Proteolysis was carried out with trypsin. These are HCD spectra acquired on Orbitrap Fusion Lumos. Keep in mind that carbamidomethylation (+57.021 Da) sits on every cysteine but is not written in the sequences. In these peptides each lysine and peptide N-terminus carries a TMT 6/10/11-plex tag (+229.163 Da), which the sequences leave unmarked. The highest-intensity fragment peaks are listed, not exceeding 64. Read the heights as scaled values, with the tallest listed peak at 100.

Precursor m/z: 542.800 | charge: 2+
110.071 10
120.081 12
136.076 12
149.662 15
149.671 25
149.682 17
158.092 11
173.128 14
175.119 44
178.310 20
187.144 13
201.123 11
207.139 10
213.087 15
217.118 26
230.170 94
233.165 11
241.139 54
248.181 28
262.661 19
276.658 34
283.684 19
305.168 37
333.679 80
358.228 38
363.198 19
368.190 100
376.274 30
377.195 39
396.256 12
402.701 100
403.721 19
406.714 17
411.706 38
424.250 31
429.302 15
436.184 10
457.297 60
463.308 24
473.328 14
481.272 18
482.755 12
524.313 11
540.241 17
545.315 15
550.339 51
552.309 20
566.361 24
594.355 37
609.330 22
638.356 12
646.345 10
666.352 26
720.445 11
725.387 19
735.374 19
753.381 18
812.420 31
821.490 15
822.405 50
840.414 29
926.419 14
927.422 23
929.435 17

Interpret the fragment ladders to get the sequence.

Precursor record: m/z 542.800 | charge 2+ | neutral mass 1083.585 Da.

Start at 1.007 (a proton) and follow the b series from the N-terminus:
b2 424.250: +423.243 = possibly G + H, after taking off the terminal +229.16
b3 481.272: +57.022 = G
b4 552.309: +71.037 = A
b5 609.330: +57.021 = G
b6 666.352: +57.022 = G
b7 753.381: +87.029 = S
b8 840.414: +87.033 = S
Beyond the last b ion, up to the whole peptide (MH+, less water): 226.17 = a gap consistent with L/I + L/I

Partial sequence: {423.243}GAGGSS{226.17}.

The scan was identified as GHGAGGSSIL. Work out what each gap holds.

423.243: (+229.16)-GH, 423.243 by calculation
226.17: IL, 226.168 by calculation
Total: 1083.588 Da calculated, 1083.585 Da from the precursor.

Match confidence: 99%
Fragment assignments: imm. H = 110.071, tag ion = 230.170, b5++ = 305.168, b6++ = 333.679, b7-H2O++ = 368.190, b7++ = 377.195, a2 = 396.256, b8-H2O++ = 411.706, b2 = 424.250, b3 = 481.272, a4 = 524.313, b4 = 552.309, b5 = 609.330, a6 = 638.356, b6 = 666.352, a7 = 725.387, b7-H2O = 735.374, b7 = 753.381, a8 = 812.420, b8-H2O = 822.405, b8 = 840.414